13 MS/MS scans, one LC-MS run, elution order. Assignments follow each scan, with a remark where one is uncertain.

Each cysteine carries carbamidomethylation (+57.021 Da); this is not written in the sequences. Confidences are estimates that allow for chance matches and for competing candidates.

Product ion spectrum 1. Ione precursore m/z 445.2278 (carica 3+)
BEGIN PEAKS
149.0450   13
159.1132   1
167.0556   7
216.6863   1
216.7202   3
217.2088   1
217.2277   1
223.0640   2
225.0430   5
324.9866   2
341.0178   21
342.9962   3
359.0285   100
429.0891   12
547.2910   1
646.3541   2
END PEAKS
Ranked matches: no peptide assigned

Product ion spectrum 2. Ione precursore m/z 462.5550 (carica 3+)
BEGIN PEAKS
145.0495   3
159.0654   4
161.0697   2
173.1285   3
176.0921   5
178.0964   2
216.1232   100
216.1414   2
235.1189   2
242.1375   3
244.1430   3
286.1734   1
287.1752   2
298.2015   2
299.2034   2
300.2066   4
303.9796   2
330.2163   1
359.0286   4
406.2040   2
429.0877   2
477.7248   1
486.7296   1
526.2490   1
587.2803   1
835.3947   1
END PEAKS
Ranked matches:
1. SLDPHTFPEADR as its M+1 isotope - 70%
2. another sequence or form - 30%
Explained peaks: a2 (173.13), y8-H2O^2 (477.72), y8^2 (486.73), y9-H2O^2 (526.25), y5 (587.28), y7 (835.39)

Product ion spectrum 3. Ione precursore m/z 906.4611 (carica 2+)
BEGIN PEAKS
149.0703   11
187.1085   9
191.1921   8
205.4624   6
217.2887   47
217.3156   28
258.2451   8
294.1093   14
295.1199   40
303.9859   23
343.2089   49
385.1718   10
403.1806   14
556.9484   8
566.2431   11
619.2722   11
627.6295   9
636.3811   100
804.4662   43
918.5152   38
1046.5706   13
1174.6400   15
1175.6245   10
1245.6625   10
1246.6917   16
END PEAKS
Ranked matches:
1. SVTDYAQQNPAPPVPAR as its M+1 isotope - 99%
Calculated mass: 1809.9010 Da
Explained peaks: b2 (187.11), y3 (343.21), b4-H2O (385.17), b4 (403.18), b5 (566.24), b6-H2O (619.27), y6 (636.38), y8 (804.47), y9 (918.52), y10 (1046.57), y11 (1174.64), y12 (1245.66)

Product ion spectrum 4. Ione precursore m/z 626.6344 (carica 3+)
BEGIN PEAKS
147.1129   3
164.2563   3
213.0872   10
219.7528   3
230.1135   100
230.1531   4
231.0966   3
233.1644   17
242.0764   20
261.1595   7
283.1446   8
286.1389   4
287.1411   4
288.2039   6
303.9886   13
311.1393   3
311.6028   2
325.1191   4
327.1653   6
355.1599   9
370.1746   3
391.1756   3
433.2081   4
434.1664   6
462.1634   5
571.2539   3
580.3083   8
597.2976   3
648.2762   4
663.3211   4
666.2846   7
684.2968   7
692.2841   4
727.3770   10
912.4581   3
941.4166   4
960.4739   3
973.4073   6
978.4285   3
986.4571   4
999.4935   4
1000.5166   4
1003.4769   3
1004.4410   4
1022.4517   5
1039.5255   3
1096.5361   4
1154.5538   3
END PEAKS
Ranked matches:
1. DGIHSSSPPSGQFYELR as its M+1 isotope - 99%
Calculated mass: 1875.8751 Da
Explained peaks: b3 (286.14), y2 (288.20), b8^2 (391.18), y4 (580.31), y10^2 (597.30), b7-H2O (666.28), b7 (684.30), y5 (727.38), y7 (912.46), y8 (999.49), b11-H2O (1004.44), b11 (1022.45), y9 (1096.54)

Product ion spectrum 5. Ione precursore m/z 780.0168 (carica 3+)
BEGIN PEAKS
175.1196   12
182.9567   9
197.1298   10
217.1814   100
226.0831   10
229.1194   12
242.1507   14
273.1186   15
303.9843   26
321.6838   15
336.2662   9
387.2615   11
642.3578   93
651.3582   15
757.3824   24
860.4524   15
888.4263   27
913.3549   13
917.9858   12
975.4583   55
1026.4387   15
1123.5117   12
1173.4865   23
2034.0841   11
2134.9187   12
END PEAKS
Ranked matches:
1. AAVESDSSGPAENFSMDPQLER as its M+1 isotope - 90%
Calculated mass: 2336.0227 Da
Explained peaks: y1 (175.12), internal VE (229.12), b3 (242.15), y5^2 (321.68), y5 (642.36), y6 (757.38), y7 (888.43), y8 (975.46)

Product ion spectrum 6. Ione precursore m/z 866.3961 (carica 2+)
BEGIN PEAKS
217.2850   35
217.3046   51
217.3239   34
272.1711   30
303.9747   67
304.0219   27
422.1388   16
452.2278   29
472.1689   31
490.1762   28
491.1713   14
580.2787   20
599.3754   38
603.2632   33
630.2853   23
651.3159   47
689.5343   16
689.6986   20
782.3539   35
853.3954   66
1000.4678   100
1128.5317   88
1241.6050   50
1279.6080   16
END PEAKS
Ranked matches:
1. DSQ[Deamidated]SALQFAMAQYNR as its M+1 isotope - 90%
Calculated mass: 1729.7730 Da
Explained peaks: y3 (452.23), b5-H2O (472.17), b5 (490.18), y4 (580.28), b6 (603.26), y5 (651.32), y6 (782.35), y7 (853.40), y8 (1000.47), y9 (1128.53), y10 (1241.61)

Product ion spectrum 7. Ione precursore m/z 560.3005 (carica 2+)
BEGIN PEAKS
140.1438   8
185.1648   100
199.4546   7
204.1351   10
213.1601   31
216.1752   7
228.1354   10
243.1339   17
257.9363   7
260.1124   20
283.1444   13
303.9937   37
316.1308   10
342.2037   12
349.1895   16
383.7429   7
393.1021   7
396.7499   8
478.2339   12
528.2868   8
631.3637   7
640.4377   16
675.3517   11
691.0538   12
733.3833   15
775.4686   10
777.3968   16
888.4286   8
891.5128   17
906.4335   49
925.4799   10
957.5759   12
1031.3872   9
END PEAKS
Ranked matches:
1. VIELWEMAK as its M+1 isotope - 98%
Calculated mass: 1117.5842 Da
Explained peaks: a2 (185.16), b2 (213.16), internal IE (243.13), internal WE (316.13), b3 (342.20), y3 (349.19), y4 (478.23), y6 (777.40), y7-H2O (888.43), y7 (906.43)

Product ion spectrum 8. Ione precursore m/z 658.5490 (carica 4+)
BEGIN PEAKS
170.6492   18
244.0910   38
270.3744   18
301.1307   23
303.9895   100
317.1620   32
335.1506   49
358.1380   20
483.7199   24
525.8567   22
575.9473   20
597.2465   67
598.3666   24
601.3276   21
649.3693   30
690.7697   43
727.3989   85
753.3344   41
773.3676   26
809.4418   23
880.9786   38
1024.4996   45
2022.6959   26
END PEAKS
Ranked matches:
1. HYTTDFIHNLYSAEGQGVFDCR as its M+1 isotope - 60%
2. another sequence or form - 40%
Explained peaks: b2 (301.13), y2 (335.15), y4 (597.25), y6 (753.33), b13-H2O^2 (773.37)

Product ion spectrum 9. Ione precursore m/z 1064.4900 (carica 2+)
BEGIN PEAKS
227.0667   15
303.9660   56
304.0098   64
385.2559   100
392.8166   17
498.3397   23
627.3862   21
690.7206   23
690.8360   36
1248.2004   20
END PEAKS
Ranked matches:
1. GLCDTTDM[Oxidation]TNEFVEIPLR as its M+1 isotope - 60%
2. another sequence or form - 40%
Explained peaks: y3 (385.26), y4 (498.34), y5 (627.39)

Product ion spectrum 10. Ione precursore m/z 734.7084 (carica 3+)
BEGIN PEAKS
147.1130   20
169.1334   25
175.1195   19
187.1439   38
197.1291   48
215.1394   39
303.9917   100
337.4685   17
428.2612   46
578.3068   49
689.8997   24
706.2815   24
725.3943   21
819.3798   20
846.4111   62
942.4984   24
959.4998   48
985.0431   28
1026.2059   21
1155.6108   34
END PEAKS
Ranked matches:
1. IMDQAM[Oxidation]LVGAPVIGLNDSGGAR as its M+1 isotope - 50%
2. IM[Oxidation]DQAMLVGAPVIGLNDSGGAR as its M+1 isotope - 35%
Explained peaks (first sequence): y1 (175.12), y12^2 (578.31), b6 (706.28), b7 (819.38), y9 (846.41), y10 (959.50), y12 (1155.61)

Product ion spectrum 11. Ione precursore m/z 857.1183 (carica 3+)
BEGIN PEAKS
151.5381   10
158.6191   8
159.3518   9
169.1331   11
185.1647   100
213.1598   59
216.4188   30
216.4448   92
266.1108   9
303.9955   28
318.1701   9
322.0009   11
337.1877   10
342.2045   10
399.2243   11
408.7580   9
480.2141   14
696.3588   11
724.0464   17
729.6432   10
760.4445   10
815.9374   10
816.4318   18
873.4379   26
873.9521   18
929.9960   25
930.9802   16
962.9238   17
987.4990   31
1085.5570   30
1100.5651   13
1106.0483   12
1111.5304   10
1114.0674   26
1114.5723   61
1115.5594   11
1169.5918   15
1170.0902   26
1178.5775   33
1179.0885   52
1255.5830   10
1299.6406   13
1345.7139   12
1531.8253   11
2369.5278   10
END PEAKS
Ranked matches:
1. LVEGPVDLDVSVIDQNDNRPVFK as its M+1 isotope - 90%
Calculated mass: 2567.3231 Da
Explained peaks: a2 (185.16), b2 (213.16), b3 (342.20), b4 (399.22), y6 (760.44), y14^2 (815.94), y14^2 13C (816.43), y15^2 (873.44), y16^2 (930.00), y17^2 (987.50), y19^2 (1085.56), y9-NH3 (1100.57), y20^2 (1114.07), y20^2 13C (1114.57), y21-H2O^2 (1169.59), y21-NH3^2 (1170.09), y21^2 (1178.58), y21^2 13C (1179.09)

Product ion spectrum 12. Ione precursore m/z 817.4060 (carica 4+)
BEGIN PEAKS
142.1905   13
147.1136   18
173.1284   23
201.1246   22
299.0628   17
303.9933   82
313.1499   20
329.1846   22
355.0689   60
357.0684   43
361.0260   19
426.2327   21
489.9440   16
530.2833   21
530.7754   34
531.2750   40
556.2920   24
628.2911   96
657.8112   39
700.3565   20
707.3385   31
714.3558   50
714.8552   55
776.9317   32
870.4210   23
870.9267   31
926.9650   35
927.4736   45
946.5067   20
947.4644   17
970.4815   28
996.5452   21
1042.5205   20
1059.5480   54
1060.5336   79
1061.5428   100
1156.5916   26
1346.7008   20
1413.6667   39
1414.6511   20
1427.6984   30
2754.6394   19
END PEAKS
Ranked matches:
1. KAGEQGHPFTFNIPTNLPCSVTLQPGPDDK as its M+1 isotope - 90%
Calculated mass: 3264.5874 Da
Explained peaks: y1 (147.11), internal PTN (313.15), internal NIPT (426.23), y6 (628.29), b12^2 (657.81), y13^2 (707.34), b13^2 (714.36), b13^2 13C (714.86), b16^2 (870.42), b16^2 13C (870.93), b17^2 (926.97), b17^2 13C (927.47), y9 (970.48), y11 (1156.59), y13 (1413.67), b13 (1427.70)

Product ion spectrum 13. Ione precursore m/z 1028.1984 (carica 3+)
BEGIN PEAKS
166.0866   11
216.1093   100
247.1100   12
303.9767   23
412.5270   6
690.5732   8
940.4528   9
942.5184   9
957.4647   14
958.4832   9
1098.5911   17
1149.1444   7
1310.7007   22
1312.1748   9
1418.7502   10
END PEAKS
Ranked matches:
1. VM[Oxidation]TNPNNVSAFVNRPALGILPPENFPEK as its M+1 isotope - 55%
2. another sequence or form - 45%
Explained peaks: b2 (247.11), y8-NH3 (940.45), y8 (957.46), y20^2 (1098.59), y24^2 (1310.70)

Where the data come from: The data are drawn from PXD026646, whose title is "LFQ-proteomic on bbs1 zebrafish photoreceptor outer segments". Sample source (organism): Danio rerio. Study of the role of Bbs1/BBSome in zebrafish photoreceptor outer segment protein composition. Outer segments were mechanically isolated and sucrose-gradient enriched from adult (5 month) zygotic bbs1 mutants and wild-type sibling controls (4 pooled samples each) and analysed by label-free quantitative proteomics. Experimental condition: material: photoreceptor outer segments (retina); genotype: bbs1 knockout; time: adult, 5 months; extract: sucrose gradient enriched outer segments. Digestion was done with trypsin. Acquisition: HCD on Q Exactive HF.